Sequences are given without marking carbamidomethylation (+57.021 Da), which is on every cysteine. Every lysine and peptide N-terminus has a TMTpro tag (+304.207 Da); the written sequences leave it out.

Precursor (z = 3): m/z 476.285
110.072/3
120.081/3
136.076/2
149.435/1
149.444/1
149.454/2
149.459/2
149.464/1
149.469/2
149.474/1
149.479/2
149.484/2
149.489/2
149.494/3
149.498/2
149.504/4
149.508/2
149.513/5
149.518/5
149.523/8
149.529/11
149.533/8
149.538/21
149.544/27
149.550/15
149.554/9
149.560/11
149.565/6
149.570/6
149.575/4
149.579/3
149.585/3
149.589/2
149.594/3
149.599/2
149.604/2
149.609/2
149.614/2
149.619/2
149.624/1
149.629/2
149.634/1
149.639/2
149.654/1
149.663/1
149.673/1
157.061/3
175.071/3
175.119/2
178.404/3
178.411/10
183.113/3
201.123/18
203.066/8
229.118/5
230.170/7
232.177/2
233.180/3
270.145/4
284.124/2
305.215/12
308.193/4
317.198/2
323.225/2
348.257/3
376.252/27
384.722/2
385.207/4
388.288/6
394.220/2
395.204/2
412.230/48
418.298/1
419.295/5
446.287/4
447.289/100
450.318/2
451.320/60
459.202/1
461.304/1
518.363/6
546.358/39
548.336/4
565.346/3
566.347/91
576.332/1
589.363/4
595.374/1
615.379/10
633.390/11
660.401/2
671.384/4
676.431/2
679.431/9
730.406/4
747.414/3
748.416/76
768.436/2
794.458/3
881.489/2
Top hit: AAVSDLDK
How sure: near certain, 99%
PTMs: only the fixed ones
Elemental formula: C50[13C]14H109N11[15N]4O20
Matched intensity: 59%
Backbone bonds with an ion: 7 of 7
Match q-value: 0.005
Protein: Zinc finger FYVE domain-containing protein 16 (ZFYVE16, Q7Z3T8)
Location: 7-14
Observed mass: 1425.833 Da
Order not fixed by the main ion series: none
What each peak is: 175.071 -> int SD-CO | 201.123 -> int DL-CO | 203.066 -> int SD | 229.118 -> int DL | 305.215 -> whole tag | 348.257 -> a1 | 376.252 -> b1 | 419.295 -> a2 | 447.289 -> b2 | 451.320 -> y1 | 518.363 -> a3 | 546.358 -> b3 | 548.336 -> y2-H2O | 566.347 -> y2 | 615.379 -> b4-H2O | 633.390 -> b4 | 679.431 -> y3 | 730.406 -> b5-H2O | 748.416 -> b5 | 794.458 -> y4 | 881.489 -> y5

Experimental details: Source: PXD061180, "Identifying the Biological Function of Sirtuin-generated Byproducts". Taxonomy: Homo sapiens. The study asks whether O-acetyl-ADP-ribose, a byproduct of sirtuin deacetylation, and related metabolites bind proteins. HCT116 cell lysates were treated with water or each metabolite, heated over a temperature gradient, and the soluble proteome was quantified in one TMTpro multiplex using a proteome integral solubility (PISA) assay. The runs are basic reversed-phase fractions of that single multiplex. Experimental condition: strain: HCT116; material: cell lysate; extract: soluble fraction after 48-58 °C heat gradient; multiplexed treatments: water control, O-acetyl-ADP-ribose, ADP-ribose, nicotinamide, NAD, AMP (1 mM each). Proteolytic enzyme: trypsin. Fragmentation by HCD; spectra measured on Orbitrap Fusion Lumos.